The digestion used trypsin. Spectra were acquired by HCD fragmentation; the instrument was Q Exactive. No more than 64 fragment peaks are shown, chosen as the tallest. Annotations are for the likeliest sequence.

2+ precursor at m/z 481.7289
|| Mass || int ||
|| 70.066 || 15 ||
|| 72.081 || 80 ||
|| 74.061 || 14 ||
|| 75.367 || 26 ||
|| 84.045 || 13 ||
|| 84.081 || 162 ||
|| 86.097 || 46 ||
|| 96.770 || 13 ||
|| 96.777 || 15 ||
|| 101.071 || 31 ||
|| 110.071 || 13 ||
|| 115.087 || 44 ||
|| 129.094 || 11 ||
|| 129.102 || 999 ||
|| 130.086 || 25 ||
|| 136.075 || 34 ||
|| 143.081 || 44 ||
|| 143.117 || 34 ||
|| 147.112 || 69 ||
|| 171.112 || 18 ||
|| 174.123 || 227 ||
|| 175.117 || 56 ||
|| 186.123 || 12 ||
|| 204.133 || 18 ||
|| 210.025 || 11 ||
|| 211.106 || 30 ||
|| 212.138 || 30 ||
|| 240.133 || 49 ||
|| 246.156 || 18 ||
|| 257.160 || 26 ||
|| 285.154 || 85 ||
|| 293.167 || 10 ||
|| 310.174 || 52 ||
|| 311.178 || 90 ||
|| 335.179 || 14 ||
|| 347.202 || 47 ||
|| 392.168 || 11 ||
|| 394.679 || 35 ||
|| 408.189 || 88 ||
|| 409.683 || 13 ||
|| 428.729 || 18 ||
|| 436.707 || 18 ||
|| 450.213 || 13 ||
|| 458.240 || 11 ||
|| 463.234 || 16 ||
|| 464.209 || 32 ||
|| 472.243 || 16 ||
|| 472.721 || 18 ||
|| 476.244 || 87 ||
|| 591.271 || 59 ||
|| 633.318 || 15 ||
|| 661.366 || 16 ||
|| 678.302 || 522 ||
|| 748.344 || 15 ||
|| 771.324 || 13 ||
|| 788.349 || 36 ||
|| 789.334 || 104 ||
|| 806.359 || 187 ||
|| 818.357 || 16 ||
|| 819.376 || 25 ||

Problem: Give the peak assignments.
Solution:
- 175.12: y1
- 246.16: y2
- 347.20: y3
- 476.24: y4
- 591.27: y5
- 678.30: y6
- 806.36: y7
- 285.15: b2
- 789.33: y7-NH3
- 394.68: y7-H2O 2+
- 129.10: a1
- 257.16: a2
- 472.72: prec-H2O 2+
- 72.08: imm(V)
- 74.06: imm(T)
- 84.05: imm(E-H2O)
- 101.07: imm(Q)

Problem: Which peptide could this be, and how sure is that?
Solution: [+57.0215]-VQSDETAR
Estimated confidence: good

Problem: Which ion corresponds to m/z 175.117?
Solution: The peak at m/z 175.117 is y1: the last residue (R), charge 1+.